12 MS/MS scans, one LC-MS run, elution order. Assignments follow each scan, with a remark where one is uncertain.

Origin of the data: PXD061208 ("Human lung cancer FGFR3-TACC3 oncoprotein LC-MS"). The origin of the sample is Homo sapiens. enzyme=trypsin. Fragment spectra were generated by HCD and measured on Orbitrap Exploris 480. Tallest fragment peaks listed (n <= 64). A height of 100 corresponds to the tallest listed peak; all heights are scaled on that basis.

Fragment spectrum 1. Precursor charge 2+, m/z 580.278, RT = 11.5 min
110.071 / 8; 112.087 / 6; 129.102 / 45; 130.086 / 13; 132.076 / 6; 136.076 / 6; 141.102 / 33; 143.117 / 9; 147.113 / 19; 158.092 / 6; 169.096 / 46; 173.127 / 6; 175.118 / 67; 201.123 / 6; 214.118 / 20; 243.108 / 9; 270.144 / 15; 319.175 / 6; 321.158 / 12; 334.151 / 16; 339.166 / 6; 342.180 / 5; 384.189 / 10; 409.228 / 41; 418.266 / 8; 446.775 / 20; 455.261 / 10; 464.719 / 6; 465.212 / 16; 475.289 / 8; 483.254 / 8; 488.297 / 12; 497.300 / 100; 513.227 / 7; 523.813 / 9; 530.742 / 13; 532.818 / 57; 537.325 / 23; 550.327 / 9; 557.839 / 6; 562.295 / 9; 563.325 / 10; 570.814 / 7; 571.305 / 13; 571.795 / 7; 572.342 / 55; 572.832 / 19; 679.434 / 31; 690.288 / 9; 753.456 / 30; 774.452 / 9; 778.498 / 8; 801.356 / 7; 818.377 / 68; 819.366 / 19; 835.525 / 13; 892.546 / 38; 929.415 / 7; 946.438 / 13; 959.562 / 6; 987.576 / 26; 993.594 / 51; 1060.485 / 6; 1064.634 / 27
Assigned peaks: 112.087 is imm. R-NH3, 129.102 is y1-H2O, 130.086 is y1-NH3, 147.113 is y1, 214.118 is b2, 321.158 is y2, 342.180 is b3, 464.719 is y7-H2O 2+, 465.212 is y7-NH3 2+, 530.742 is y8 2+, 801.356 is y6-NH3, 818.377 is y6, 929.415 is y7-NH3, 946.438 is y7, 1060.485 is y8
Proposed peptide: VNQPDREC[+71.0371]K
Probability correct: 0.90
Alternatives: -
From protein: Ribosome biogenesis protein BMS1 homolog (BMS1, Q14692)

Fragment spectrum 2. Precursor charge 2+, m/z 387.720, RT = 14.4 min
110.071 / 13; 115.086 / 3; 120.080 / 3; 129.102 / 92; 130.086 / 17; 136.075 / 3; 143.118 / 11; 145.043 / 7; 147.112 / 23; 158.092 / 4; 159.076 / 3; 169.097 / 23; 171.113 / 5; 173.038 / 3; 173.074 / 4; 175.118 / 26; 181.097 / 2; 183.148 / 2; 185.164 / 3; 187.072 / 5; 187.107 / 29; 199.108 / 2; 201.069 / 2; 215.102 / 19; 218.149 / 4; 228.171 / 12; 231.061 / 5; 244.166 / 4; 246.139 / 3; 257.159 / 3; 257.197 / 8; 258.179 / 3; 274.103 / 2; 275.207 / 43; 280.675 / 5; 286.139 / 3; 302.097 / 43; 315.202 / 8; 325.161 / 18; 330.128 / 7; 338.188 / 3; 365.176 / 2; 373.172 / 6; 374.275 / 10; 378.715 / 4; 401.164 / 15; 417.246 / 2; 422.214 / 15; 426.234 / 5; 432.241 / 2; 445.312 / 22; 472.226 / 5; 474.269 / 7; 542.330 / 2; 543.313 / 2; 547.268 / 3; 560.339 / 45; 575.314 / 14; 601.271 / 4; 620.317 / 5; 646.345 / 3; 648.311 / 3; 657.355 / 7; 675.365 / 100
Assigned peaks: no ion series assigned
Proposed peptide: none found

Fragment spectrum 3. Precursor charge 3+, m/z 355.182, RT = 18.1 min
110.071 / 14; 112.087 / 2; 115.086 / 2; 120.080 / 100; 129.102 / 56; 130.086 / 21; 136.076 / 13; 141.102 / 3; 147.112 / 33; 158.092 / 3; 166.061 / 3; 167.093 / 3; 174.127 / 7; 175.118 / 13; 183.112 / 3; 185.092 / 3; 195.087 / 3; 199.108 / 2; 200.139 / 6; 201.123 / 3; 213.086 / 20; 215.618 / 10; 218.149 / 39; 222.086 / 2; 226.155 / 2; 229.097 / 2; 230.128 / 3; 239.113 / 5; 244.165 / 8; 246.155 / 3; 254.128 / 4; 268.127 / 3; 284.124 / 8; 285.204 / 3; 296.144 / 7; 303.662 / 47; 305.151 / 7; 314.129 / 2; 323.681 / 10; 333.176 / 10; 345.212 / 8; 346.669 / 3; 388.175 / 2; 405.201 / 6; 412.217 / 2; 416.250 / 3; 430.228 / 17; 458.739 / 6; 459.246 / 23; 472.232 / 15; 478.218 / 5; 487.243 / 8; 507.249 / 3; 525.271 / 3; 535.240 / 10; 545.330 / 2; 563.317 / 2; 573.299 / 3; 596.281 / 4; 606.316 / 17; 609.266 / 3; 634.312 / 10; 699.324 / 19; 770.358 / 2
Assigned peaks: 112.087 is imm. R-NH3, 120.080 is imm. F, 129.102 is y1-H2O, 130.086 is y1-NH3, 147.112 is y1, 167.093 is y3 2+, 185.092 is internal-PD-CO, 200.139 is y2-H2O, 201.123 is y2-NH3, 213.086 is internal-PD, 215.618 is y4 2+, 218.149 is y2, 268.127 is b4 2+, 284.124 is internal-PDA, 333.176 is y3, 388.175 is internal-C[+71.0371]RG, 412.217 is y4-H2O, 430.228 is y4, 458.739 is y8 2+, 478.218 is b3, 487.243 is internal-C[+71.0371]RGV, 507.249 is a4, 535.240 is b4, 606.316 is a5, 634.312 is b5
Proposed peptide: FC[+71.0371]RGVPDAK
Probability correct: 0.90
Alternatives: -

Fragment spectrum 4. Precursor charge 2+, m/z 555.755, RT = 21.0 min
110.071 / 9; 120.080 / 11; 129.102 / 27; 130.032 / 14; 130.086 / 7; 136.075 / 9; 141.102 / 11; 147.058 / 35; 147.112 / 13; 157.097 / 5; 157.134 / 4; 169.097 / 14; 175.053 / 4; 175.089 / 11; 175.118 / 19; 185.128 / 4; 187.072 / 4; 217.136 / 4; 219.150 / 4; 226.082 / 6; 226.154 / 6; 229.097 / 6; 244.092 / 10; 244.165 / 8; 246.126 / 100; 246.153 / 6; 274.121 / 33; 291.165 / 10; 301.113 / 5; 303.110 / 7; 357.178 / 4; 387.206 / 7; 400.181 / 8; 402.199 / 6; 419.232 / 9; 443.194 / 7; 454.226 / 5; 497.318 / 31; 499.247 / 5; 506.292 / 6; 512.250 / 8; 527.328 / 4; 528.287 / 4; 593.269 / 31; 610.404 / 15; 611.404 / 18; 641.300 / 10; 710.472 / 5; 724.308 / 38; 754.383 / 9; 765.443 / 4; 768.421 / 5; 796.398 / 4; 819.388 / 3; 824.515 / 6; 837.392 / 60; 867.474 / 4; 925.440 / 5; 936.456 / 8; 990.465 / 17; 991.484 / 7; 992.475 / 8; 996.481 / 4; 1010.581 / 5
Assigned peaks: 129.102 is y1-H2O, 130.086 is y1-NH3, 147.058 is a1, 147.112 is y1, 246.126 is a2, 274.121 is b2, 291.165 is y3, 303.110 is internal-C[+71.0371]Q, 387.206 is b3, 402.199 is y4-NH3, 593.269 is y5, 724.308 is y6, 819.388 is y7-H2O, 837.392 is y7, 936.456 is y8
Proposed peptide: C[+71.0371]VIMC[+71.0371]QGSK
Probability correct: 0.90
Alternatives: -
From protein: U5 small nuclear ribonucleoprotein 200 kDa helicase (SNRNP200, O75643)
Another precursor seems to contribute: VGENVLPPKR, 2+, precursor 554.83. Ions: 157.097 is b2, 175.118 is y1, 400.181 is b4, 497.318 is y4, 499.247 is b5, 610.404 is y5

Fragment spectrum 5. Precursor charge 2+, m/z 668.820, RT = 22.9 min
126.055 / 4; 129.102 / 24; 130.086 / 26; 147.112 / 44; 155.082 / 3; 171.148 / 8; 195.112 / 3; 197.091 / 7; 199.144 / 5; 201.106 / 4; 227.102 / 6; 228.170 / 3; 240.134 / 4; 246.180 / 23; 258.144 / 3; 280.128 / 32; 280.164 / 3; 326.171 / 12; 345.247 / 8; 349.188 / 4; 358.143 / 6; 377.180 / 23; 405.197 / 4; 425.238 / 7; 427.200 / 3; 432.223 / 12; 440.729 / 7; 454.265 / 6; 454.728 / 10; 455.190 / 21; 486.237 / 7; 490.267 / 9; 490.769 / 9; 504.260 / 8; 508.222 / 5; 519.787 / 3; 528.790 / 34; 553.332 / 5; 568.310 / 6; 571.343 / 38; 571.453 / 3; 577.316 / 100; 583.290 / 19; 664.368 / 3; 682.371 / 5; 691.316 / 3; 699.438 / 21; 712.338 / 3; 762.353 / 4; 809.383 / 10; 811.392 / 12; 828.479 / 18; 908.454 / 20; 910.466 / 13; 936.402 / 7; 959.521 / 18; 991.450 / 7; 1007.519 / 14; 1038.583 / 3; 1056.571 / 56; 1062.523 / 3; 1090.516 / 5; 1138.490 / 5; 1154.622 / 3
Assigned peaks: 171.148 is a2, 199.144 is b2, 691.316 is y5, 762.353 is y6, 936.402 is y7, 1138.490 is y9
Proposed peptide: VVTTC[+71.0371]ADC[+71.0371]NLR
Probability correct: 0.90
Alternatives: -
From protein: WD repeat-containing protein 76 (WDR76, Q9H967)

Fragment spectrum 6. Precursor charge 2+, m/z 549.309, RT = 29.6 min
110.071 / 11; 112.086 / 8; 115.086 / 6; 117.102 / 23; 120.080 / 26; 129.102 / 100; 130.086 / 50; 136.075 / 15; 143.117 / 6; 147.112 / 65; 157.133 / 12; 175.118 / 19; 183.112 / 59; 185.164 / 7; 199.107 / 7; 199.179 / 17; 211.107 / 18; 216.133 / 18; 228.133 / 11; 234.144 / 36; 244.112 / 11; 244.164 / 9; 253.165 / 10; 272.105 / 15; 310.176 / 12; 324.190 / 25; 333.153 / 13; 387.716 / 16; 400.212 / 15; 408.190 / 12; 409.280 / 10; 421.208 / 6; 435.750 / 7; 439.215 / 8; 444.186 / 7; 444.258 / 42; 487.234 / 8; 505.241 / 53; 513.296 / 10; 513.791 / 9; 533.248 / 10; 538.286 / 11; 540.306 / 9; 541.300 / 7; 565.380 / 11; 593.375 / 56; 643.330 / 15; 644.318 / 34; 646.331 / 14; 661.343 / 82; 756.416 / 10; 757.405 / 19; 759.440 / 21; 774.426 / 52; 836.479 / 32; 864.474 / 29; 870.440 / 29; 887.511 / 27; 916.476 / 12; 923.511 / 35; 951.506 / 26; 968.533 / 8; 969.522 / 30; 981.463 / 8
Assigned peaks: 112.086 is imm. R-NH3, 129.102 is y1-H2O, 130.086 is y1-NH3, 147.112 is y1, 183.112 is a2, 211.107 is b2, 216.133 is y2-H2O, 234.144 is y2, 244.112 is internal-PC[+71.0371]-CO, 272.105 is internal-PC[+71.0371], 324.190 is b3, 387.716 is y6 2+, 408.190 is y3, 435.750 is y7-NH3 2+, 444.258 is y7 2+, 487.234 is y4-H2O, 505.241 is y4, 540.306 is precursor-H2O 2+, 565.380 is a5, 593.375 is b5, 643.330 is y5-H2O, 644.318 is y5-NH3, 661.343 is y5, 756.416 is y6-H2O, 757.405 is y6-NH3, 774.426 is y6, 836.479 is a7, 864.474 is b7, 887.511 is y7, 923.511 is a8, 951.506 is b8
Proposed peptide: [-17.0265]-QVLIRPC[+71.0371]SK
Probability correct: 0.90
Alternatives: -
From protein: Small ribosomal subunit protein uS8 (RPS15A, P62244)

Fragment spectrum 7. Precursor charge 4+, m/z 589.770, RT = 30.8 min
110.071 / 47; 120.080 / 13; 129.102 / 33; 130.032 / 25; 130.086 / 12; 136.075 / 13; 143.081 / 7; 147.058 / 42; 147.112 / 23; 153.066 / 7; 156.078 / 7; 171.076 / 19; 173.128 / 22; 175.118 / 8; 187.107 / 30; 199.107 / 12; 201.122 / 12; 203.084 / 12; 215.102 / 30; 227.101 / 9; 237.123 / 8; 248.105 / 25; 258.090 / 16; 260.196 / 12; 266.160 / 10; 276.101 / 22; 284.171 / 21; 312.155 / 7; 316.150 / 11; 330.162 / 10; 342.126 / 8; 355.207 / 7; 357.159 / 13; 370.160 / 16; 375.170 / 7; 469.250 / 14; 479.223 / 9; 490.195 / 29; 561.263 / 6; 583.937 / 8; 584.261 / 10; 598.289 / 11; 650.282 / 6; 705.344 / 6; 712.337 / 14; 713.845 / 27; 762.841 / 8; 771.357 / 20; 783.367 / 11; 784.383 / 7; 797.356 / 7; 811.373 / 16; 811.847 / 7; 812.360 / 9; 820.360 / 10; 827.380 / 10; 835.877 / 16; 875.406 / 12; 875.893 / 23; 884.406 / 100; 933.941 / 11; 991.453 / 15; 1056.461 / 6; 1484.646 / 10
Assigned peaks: 110.071 is imm. H, 129.102 is y1-H2O, 130.086 is y1-NH3, 147.058 is a1, 147.112 is y1, 173.128 is internal-TV-CO, 187.107 is internal-VD-CO, 199.107 is internal-PE-CO, 201.122 is internal-TV, 215.102 is internal-VD, 227.101 is internal-PE, 248.105 is a2, 258.090 is b2-H2O, 266.160 is y2-H2O, 276.101 is b2, 284.171 is y2, 312.155 is internal-DVP, 316.150 is internal-TVD, 342.126 is internal-PED, 355.207 is y3, 357.159 is b3-H2O, 375.170 is b3, 469.250 is y4, 490.195 is b4, 598.289 is y5, 712.337 is y6, 713.845 is y12 2+, 762.841 is y13-NH3 2+, 771.357 is y13 2+, 783.367 is y7, 835.877 is y14 2+, 875.406 is y15-H2O 2+, 875.893 is y15-NH3 2+, 884.406 is y15 2+, 933.941 is y16 2+, 991.453 is y17 2+
Proposed peptide: C[+71.0371]TVDVPEDLREAC[+71.0371]ANENAHK
Probability correct: 0.90
Alternatives: -
From protein: RNA-binding protein FXR1 (FXR1, P51114)

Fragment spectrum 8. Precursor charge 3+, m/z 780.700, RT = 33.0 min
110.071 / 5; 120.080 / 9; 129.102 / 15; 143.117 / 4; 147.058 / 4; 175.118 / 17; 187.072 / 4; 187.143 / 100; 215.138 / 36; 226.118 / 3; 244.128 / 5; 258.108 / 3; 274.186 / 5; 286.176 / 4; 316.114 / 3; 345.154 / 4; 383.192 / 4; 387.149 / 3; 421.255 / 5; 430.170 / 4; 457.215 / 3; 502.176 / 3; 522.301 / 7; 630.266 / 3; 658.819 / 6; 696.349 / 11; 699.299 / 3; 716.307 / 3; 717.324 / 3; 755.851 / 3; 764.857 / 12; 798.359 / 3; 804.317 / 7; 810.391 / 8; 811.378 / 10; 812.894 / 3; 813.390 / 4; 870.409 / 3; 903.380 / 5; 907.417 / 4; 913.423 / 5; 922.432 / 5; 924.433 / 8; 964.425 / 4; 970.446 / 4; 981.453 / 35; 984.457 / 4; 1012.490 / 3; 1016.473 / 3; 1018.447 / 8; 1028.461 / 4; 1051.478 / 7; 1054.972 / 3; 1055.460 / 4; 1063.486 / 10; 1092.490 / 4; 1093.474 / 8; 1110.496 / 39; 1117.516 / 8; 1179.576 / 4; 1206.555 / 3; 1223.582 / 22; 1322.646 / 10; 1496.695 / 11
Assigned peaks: 120.080 is imm. F, 175.118 is y1, 187.072 is internal-AD, 187.143 is a2, 215.138 is b2, 244.128 is internal-DK, 258.108 is internal-ADA, 274.186 is y2, 286.176 is b3, 316.114 is internal-DAE, 383.192 is b4-H2O, 387.149 is internal-ADAE, 421.255 is y3, 522.301 is y4, 696.349 is y5, 716.307 is b7, 810.391 is y6, 812.894 is y13 2+, 813.390 is y13 2+ isotope, 870.409 is y14 2+, 924.433 is y7, 964.425 is y8-NH3, 970.446 is y16 2+, 981.453 is y8, 1018.447 is b9, 1054.972 is y18-NH3 2+, 1063.486 is y18 2+, 1092.490 is y9-H2O, 1093.474 is y9-NH3, 1110.496 is y9, 1117.516 is b10, 1206.555 is y10-NH3, 1223.582 is y10, 1322.646 is y11, 1496.695 is y12
Proposed peptide: TLADAEDKC[+71.0371]VIEGNNC[+71.0371]TFVR
Probability correct: 0.90
Alternatives: -
From protein: Poly(A) RNA polymerase, mitochondrial (MTPAP, Q9NVV4)

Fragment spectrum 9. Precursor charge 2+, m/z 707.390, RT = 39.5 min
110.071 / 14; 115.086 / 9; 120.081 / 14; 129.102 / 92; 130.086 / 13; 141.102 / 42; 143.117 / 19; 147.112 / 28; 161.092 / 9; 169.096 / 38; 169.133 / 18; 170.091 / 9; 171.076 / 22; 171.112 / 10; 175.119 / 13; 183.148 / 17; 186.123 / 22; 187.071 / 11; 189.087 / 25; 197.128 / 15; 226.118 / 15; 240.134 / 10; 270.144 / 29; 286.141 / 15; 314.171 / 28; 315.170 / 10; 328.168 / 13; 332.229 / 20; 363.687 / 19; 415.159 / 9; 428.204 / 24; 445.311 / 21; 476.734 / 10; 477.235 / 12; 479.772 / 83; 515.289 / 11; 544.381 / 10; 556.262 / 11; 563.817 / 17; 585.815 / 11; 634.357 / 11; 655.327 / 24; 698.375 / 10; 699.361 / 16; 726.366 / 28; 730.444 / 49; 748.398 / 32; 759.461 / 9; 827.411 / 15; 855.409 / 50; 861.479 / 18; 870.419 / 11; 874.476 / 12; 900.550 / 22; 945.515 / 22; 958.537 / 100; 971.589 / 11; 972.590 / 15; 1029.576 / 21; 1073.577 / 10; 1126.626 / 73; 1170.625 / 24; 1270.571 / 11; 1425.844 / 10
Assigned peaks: 129.102 is y1-H2O, 130.086 is y1-NH3, 147.112 is y1, 161.092 is a2, 171.076 is b2-H2O, 189.087 is b2, 270.144 is b3-H2O, 479.772 is y8 2+, 515.289 is y9 2+, 563.817 is y10 2+, 634.357 is y5, 748.398 is y6, 861.479 is y7, 958.537 is y8, 1029.576 is y9, 1126.626 is y10
Proposed peptide: TSVPAPLNSC[+71.0371]LLK
Probability correct: 0.90
Alternatives: -
From protein: General transcription factor 3C polypeptide 4 (GTF3C4, Q9UKN8)
Another precursor seems to contribute: NMPQADAMVLVAR, 2+, precursor 708.36. Ions: 175.119 is y1, 874.476 is y8, 945.515 is y9, 1073.577 is y10, 1170.625 is y11

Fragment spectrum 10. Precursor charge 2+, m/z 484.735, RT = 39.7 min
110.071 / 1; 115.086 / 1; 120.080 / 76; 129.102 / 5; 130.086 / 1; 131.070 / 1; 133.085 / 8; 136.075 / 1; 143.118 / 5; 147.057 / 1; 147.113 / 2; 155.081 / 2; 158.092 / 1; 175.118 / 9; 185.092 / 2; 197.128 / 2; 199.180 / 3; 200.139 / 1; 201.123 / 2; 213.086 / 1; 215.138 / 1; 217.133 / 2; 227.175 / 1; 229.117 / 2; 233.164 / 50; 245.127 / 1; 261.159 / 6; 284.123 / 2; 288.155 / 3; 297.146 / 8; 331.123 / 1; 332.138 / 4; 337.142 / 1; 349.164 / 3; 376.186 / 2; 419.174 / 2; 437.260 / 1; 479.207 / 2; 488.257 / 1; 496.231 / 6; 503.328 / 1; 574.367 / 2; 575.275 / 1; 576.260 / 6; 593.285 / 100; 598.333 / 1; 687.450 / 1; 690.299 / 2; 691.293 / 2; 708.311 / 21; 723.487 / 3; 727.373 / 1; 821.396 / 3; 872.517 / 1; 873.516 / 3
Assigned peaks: 120.080 is imm. F, 158.092 is y1-NH3, 175.118 is y1, 185.092 is internal-DP-CO, 201.123 is internal-ID-CO, 213.086 is internal-DP, 217.133 is internal-PF-CO, 229.117 is internal-ID, 233.164 is a2, 245.127 is internal-PF, 261.159 is b2, 297.146 is y4 2+, 332.138 is y2-NH3, 349.164 is y2, 376.186 is b3, 419.174 is internal-PFC[+71.0371], 479.207 is y3-NH3, 496.231 is y3, 575.275 is y4-H2O, 576.260 is y4-NH3, 593.285 is y4, 690.299 is y5-H2O, 708.311 is y5, 821.396 is y6
Proposed peptide: FIDPFC[+71.0371]R
Probability correct: 0.90
Alternatives: -
From protein: Ribosomal RNA processing protein 1 homolog A (RRP1, P56182)

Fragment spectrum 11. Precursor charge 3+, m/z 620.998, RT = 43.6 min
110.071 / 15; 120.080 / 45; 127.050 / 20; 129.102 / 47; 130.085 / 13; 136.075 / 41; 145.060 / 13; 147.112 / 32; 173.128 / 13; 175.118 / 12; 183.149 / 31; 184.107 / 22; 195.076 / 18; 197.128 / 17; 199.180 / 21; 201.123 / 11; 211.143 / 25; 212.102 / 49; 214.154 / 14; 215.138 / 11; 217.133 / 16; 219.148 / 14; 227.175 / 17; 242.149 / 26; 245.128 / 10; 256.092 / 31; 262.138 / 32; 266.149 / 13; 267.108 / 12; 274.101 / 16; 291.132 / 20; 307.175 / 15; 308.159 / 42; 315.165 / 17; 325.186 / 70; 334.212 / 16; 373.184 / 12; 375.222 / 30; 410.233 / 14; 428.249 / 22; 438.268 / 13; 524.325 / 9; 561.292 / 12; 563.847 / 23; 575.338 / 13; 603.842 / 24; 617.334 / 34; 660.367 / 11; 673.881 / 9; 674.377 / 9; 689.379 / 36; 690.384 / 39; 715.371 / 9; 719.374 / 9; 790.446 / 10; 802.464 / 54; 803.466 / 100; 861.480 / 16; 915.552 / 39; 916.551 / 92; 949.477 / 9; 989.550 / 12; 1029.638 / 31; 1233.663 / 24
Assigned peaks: 120.080 is imm. F, 127.050 is b2-H2O, 129.102 is y1-H2O, 130.085 is y1-NH3, 145.060 is b2, 147.112 is y1, 256.092 is b3-H2O, 274.101 is b3, 375.222 is y3, 617.334 is y10 2+, 673.881 is y11 2+, 674.377 is y11 2+ isotope, 790.446 is y6, 861.480 is y7, 989.550 is y8, 1233.663 is y10
Proposed peptide: GSELQLPFQAC[+71.0371]LKVEK
Probability correct: 0.90
Alternatives: -
From protein: Pre-mRNA-processing-splicing factor 8 (PRPF8, Q6P2Q9)
Another precursor seems to contribute: NPLIINSIIDK, 2+, precursor 620.37. Ions: 212.102 is b2, 262.138 is y2, 325.186 is b3, 438.268 is b4, 575.338 is y5, 689.379 is y6, 802.464 is y7, 915.552 is y8

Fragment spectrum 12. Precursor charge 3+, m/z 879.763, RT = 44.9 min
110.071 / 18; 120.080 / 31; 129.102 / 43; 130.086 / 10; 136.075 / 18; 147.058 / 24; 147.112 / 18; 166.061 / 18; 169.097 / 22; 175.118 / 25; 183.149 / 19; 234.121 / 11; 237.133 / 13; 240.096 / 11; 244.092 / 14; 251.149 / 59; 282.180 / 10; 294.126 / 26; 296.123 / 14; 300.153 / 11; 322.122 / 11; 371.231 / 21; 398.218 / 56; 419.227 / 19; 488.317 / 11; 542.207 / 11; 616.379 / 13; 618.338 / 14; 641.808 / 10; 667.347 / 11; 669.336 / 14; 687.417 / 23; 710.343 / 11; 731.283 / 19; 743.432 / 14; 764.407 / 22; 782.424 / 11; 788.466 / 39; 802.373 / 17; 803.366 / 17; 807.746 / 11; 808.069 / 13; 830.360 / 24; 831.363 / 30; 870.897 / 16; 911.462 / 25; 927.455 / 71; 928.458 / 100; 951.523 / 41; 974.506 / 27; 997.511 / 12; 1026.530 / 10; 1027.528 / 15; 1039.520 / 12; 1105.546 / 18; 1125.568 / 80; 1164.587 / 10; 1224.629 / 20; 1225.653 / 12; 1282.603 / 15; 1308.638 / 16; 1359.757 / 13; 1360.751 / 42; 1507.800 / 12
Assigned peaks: 110.071 is imm. H, 136.075 is imm. Y, 175.118 is y1, 237.133 is b2, 488.317 is y4, 616.379 is y5, 641.808 is b11 2+, 669.336 is b6, 687.417 is y6, 764.407 is b7-H2O, 782.424 is b7, 788.466 is y7, 911.462 is b8, 951.523 is y8, 1039.520 is b9, 1125.568 is y9, 1224.629 is y10, 1282.603 is b11
Proposed peptide: VHTVMTLEQQDMVC[+71.0371]YTAQTLVR
Probability correct: 0.90
Alternatives: -
From protein: Interleukin enhancer-binding factor 2 (ILF2, Q12905)